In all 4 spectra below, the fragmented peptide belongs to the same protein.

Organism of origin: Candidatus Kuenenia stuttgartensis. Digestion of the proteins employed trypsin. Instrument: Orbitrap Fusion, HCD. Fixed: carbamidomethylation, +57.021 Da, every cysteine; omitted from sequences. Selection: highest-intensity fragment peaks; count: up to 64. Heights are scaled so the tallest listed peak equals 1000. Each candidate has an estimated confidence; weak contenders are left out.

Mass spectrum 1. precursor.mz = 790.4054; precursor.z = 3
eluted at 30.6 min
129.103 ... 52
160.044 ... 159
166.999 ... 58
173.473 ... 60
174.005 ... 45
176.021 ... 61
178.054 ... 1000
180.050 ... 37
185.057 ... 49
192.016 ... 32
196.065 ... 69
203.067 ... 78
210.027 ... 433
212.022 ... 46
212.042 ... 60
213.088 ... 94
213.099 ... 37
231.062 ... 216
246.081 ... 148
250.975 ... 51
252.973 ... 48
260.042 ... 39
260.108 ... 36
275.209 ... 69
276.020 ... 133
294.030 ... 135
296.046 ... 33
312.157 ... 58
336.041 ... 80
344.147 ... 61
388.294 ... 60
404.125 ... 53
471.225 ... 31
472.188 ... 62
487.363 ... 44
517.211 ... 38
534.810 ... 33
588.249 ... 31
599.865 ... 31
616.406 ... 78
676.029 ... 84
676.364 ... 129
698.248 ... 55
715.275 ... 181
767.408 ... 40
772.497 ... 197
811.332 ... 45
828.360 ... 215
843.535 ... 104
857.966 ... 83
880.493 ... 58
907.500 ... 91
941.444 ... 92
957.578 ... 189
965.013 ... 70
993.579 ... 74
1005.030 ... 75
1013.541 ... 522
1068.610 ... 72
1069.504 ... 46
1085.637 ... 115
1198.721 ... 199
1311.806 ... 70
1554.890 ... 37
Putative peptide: DDLPDVCNEILQNAGVEVLKK (0.99)
Assignments:
129.103 ... 52 y1-H2O
160.044 ... 159 unassigned
166.999 ... 58 unassigned
173.473 ... 60 unassigned
174.005 ... 45 unassigned
176.021 ... 61 unassigned
178.054 ... 1000 unassigned
180.050 ... 37 unassigned
185.057 ... 49 unassigned
192.016 ... 32 unassigned
196.065 ... 69 unassigned
203.067 ... 78 a2
210.027 ... 433 unassigned
212.022 ... 46 unassigned
212.042 ... 60 unassigned
213.088 ... 94 unassigned
213.099 ... 37 unassigned
231.062 ... 216 b2
246.081 ... 148 unassigned
250.975 ... 51 unassigned
252.973 ... 48 unassigned
260.042 ... 39 unassigned
260.108 ... 36 unassigned
275.209 ... 69 y2
276.020 ... 133 unassigned
294.030 ... 135 unassigned
296.046 ... 33 unassigned
312.157 ... 58 internal PDV
336.041 ... 80 unassigned
344.147 ... 61 b3
388.294 ... 60 y3
404.125 ... 53 internal CNE
471.225 ... 31 unassigned
472.188 ... 62 internal PDVC
487.363 ... 44 y4
517.211 ... 38 internal CNEI
534.810 ... 33 y10-NH3++
588.249 ... 31 unassigned
599.865 ... 31 y11++
616.406 ... 78 y5
676.029 ... 84 y18+++
676.364 ... 129 y18+++ 13C
698.248 ... 55 unassigned
715.275 ... 181 internal PDVCNE
767.408 ... 40 unassigned
772.497 ... 197 y7
811.332 ... 45 unassigned
828.360 ... 215 unassigned
843.535 ... 104 y8
857.966 ... 83 y15++
880.493 ... 58 unassigned
907.500 ... 91 y16++
941.444 ... 92 unassigned
957.578 ... 189 y9
965.013 ... 70 y17++
993.579 ... 74 unassigned
1005.030 ... 75 y18-NH3++
1013.541 ... 522 y18++
1068.610 ... 72 y10-NH3
1069.504 ... 46 unassigned
1085.637 ... 115 y10
1198.721 ... 199 y11
1311.806 ... 70 y12
1554.890 ... 37 y14

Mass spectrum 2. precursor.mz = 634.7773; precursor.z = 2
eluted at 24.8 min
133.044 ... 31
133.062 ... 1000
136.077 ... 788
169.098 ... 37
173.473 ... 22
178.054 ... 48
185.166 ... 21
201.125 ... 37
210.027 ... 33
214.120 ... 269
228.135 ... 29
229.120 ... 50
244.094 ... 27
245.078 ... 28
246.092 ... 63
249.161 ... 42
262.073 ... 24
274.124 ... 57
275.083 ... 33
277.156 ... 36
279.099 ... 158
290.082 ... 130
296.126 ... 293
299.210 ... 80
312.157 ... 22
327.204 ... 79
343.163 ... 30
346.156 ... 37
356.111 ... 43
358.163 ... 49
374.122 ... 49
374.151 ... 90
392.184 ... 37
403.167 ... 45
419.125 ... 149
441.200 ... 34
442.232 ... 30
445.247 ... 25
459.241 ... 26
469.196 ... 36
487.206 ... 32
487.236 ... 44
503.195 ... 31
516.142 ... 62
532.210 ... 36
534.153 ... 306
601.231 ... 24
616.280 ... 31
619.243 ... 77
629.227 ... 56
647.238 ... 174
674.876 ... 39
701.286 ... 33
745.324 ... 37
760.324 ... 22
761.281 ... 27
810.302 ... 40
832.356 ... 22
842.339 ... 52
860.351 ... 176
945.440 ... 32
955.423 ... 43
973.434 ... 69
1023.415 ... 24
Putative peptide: GGVICEEDLYN (0.99)
Assignments:
133.044 ... 31 Imm-C(cam)
133.062 ... 1000 y1
136.077 ... 788 Imm-Y
169.098 ... 37 unassigned
173.473 ... 22 unassigned
178.054 ... 48 unassigned
185.166 ... 21 unassigned
201.125 ... 37 internal DL-CO
210.027 ... 33 unassigned
214.120 ... 269 b3
228.135 ... 29 unassigned
229.120 ... 50 internal DL
244.094 ... 27 unassigned
245.078 ... 28 internal ED
246.092 ... 63 unassigned
249.161 ... 42 internal LY-CO
262.073 ... 24 unassigned
274.124 ... 57 internal IC
275.083 ... 33 unassigned
277.156 ... 36 internal LY
279.099 ... 158 y2-NH3
290.082 ... 130 internal CE
296.126 ... 293 y2
299.210 ... 80 a4
312.157 ... 22 unassigned
327.204 ... 79 b4
343.163 ... 30 unassigned
346.156 ... 37 unassigned
356.111 ... 43 internal EED-H2O
358.163 ... 49 internal EDL
374.122 ... 49 internal EED
374.151 ... 90 unassigned
392.184 ... 37 y3-NH3
403.167 ... 45 internal ICE
419.125 ... 149 internal CEE
441.200 ... 34 unassigned
442.232 ... 30 unassigned
445.247 ... 25 unassigned
459.241 ... 26 a5
469.196 ... 36 unassigned
487.206 ... 32 internal EEDL
487.236 ... 44 b5
503.195 ... 31 unassigned
516.142 ... 62 unassigned
532.210 ... 36 internal ICEE
534.153 ... 306 internal CEED
601.231 ... 24 unassigned
616.280 ... 31 b6
619.243 ... 77 unassigned
629.227 ... 56 unassigned
647.238 ... 174 unassigned
674.876 ... 39 unassigned
701.286 ... 33 unassigned
745.324 ... 37 b7
760.324 ... 22 unassigned
761.281 ... 27 unassigned
810.302 ... 40 unassigned
832.356 ... 22 a8
842.339 ... 52 b8-H2O
860.351 ... 176 b8
945.440 ... 32 a9
955.423 ... 43 b9-H2O
973.434 ... 69 b9
1023.415 ... 24 unassigned

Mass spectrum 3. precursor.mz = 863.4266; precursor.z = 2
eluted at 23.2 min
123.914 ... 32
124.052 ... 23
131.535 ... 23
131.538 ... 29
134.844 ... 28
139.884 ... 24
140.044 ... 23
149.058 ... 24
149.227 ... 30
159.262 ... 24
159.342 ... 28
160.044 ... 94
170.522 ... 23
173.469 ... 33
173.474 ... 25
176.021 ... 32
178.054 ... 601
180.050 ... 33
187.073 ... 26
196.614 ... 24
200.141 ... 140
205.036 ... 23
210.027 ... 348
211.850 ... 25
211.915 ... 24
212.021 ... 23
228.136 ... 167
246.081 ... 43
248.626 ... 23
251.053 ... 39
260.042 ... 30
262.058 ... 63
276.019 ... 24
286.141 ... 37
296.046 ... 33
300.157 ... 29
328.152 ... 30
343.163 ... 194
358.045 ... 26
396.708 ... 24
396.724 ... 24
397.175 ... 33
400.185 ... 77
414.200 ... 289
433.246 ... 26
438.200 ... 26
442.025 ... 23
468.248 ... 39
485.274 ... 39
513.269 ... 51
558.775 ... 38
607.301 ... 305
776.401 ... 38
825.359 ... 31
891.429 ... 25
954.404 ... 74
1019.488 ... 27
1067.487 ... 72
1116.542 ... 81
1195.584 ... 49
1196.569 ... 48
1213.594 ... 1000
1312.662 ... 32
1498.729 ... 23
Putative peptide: NIDAVPPQDCLNEIK (0.99)
Assignments:
123.914 ... 32 unassigned
124.052 ... 23 unassigned
131.535 ... 23 unassigned
131.538 ... 29 unassigned
134.844 ... 28 unassigned
139.884 ... 24 unassigned
140.044 ... 23 unassigned
149.058 ... 24 unassigned
149.227 ... 30 unassigned
159.262 ... 24 unassigned
159.342 ... 28 unassigned
160.044 ... 94 unassigned
170.522 ... 23 unassigned
173.469 ... 33 unassigned
173.474 ... 25 unassigned
176.021 ... 32 unassigned
178.054 ... 601 unassigned
180.050 ... 33 unassigned
187.073 ... 26 internal DA
196.614 ... 24 unassigned
200.141 ... 140 a2
205.036 ... 23 unassigned
210.027 ... 348 unassigned
211.850 ... 25 unassigned
211.915 ... 24 unassigned
212.021 ... 23 unassigned
228.136 ... 167 b2
246.081 ... 43 unassigned
248.626 ... 23 unassigned
251.053 ... 39 unassigned
260.042 ... 30 unassigned
262.058 ... 63 unassigned
276.019 ... 24 unassigned
286.141 ... 37 internal DAV
296.046 ... 33 unassigned
300.157 ... 29 internal IDA
328.152 ... 30 unassigned
343.163 ... 194 b3
358.045 ... 26 unassigned
396.708 ... 24 unassigned
396.724 ... 24 unassigned
397.175 ... 33 b4-NH3
400.185 ... 77 unassigned
414.200 ... 289 b4
433.246 ... 26 unassigned
438.200 ... 26 internal PPQD
442.025 ... 23 unassigned
468.248 ... 39 unassigned
485.274 ... 39 y4-H2O
513.269 ... 51 b5
558.775 ... 38 y9++
607.301 ... 305 y10++
776.401 ... 38 y6
825.359 ... 31 unassigned
891.429 ... 25 y7
954.404 ... 74 unassigned
1019.488 ... 27 y8
1067.487 ... 72 unassigned
1116.542 ... 81 y9
1195.584 ... 49 y10-H2O
1196.569 ... 48 y10-NH3
1213.594 ... 1000 y10
1312.662 ... 32 y11
1498.729 ... 23 y13

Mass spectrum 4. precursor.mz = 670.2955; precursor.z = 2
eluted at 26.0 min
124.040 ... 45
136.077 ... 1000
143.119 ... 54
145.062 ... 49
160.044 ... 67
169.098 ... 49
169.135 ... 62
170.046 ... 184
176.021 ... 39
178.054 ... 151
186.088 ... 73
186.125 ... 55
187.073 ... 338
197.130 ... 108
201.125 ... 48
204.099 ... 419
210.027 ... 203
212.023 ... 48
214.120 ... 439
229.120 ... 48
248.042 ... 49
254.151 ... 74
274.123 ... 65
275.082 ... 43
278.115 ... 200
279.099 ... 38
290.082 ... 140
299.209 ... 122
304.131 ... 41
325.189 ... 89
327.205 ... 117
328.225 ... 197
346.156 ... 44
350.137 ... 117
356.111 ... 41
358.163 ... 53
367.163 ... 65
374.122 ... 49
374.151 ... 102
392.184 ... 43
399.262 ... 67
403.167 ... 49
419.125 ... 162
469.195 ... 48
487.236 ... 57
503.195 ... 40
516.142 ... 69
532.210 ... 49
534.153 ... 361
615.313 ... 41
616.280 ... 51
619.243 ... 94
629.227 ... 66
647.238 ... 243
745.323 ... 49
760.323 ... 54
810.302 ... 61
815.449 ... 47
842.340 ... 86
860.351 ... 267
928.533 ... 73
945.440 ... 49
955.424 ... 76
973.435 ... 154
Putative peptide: GGVICEEDLYNA (0.99)
Assignments:
124.040 ... 45 unassigned
136.077 ... 1000 Imm-Y
143.119 ... 54 unassigned
145.062 ... 49 unassigned
160.044 ... 67 unassigned
169.098 ... 49 unassigned
169.135 ... 62 unassigned
170.046 ... 184 unassigned
176.021 ... 39 unassigned
178.054 ... 151 unassigned
186.088 ... 73 y2-H2O
186.125 ... 55 a3
187.073 ... 338 y2-NH3
197.130 ... 108 unassigned
201.125 ... 48 internal DL-CO
204.099 ... 419 y2
210.027 ... 203 unassigned
212.023 ... 48 unassigned
214.120 ... 439 b3
229.120 ... 48 internal DL
248.042 ... 49 unassigned
254.151 ... 74 unassigned
274.123 ... 65 internal IC
275.082 ... 43 unassigned
278.115 ... 200 internal YN
279.099 ... 38 unassigned
290.082 ... 140 internal CE
299.209 ... 122 a4
304.131 ... 41 unassigned
325.189 ... 89 unassigned
327.205 ... 117 b4
328.225 ... 197 unassigned
346.156 ... 44 unassigned
350.137 ... 117 y3-NH3
356.111 ... 41 internal EED-H2O
358.163 ... 53 internal EDL
367.163 ... 65 y3
374.122 ... 49 internal EED
374.151 ... 102 unassigned
392.184 ... 43 internal DLY
399.262 ... 67 unassigned
403.167 ... 49 internal ICE
419.125 ... 162 internal CEE
469.195 ... 48 unassigned
487.236 ... 57 b5
503.195 ... 40 unassigned
516.142 ... 69 unassigned
532.210 ... 49 internal ICEE
534.153 ... 361 internal CEED
615.313 ... 41 unassigned
616.280 ... 51 b6
619.243 ... 94 unassigned
629.227 ... 66 unassigned
647.238 ... 243 unassigned
745.323 ... 49 b7
760.323 ... 54 unassigned
810.302 ... 61 unassigned
815.449 ... 47 unassigned
842.340 ... 86 b8-H2O
860.351 ... 267 b8
928.533 ... 73 unassigned
945.440 ... 49 a9
955.424 ... 76 b9-H2O
973.435 ... 154 b9

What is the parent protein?
D-3-phosphoglycerate dehydrogenase (serA, Q1PZY1, Kuenenia stuttgartiensis).

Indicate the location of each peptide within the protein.
DDLPDVCNEILQNAGVEVLKK (16-36), GGVICEEDLYN (241-251), GGVICEEDLYNA (241-252), NIDAVPPQDCLNEIK (508-522).

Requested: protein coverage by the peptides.
The coverage comes to 48 of 535 residues, or 9%.